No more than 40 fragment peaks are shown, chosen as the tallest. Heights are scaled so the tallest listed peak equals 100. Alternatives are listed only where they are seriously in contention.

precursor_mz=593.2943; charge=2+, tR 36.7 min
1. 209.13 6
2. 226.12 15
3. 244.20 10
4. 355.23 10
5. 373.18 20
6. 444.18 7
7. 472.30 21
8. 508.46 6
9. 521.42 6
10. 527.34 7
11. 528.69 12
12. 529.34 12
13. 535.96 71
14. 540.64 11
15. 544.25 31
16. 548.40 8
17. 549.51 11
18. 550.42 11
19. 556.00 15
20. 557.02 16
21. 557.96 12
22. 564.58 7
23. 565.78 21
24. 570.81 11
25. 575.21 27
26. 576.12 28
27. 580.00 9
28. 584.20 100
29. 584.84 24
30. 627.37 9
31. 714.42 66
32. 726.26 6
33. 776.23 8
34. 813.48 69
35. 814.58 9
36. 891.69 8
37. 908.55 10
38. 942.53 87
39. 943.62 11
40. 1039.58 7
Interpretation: DKEVSSYVMK
Confidence in the match: 0.99
Mods: none; Elemental formula: C51H84N12O18S; Calculated monoisotopic mass: 1184.5747 Da; Precursor mass error: -0.6 ppm; Share of listed intensity explained: 62%; Backbone bonds with an ion: 7 of 9; From protein: Nucleotide-binding protein YvcJ (yvcJ, O06973); Residues: 213-222; Protein's organism: Bacillus subtilis; Measured neutral mass: 1184.574 Da
Marked peaks:
m/z 584.20: parent-H2O++
m/z 942.53: y8+
m/z 535.96: y9++
m/z 813.48: y7+
m/z 714.42: y6+
m/z 472.30: b4+
m/z 373.18: b3+
m/z 226.12: b2-H2O+
m/z 943.62: y8+ 13C
m/z 244.20: b2+
m/z 355.23: b3-H2O+
m/z 908.55: b8+
m/z 627.37: y5+
m/z 814.58: y7+ 13C
m/z 1039.58: b9+
m/z 444.18: a4+

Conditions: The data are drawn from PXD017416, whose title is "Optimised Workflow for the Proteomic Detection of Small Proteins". Sample species: Bacillus subtilis subsp. subtilis str. 168. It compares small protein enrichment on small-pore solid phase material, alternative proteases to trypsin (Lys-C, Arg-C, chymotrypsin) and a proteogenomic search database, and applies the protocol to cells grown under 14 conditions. Conditions of this sample: strain: 168 trp+; material: cells; extract: trypsin digest; method: LTQ Orbitrap Elite, CID. For digestion, trypsin was used. Fragmented using CID. Fragment masses are of low resolution, good to about 0.5 m/z.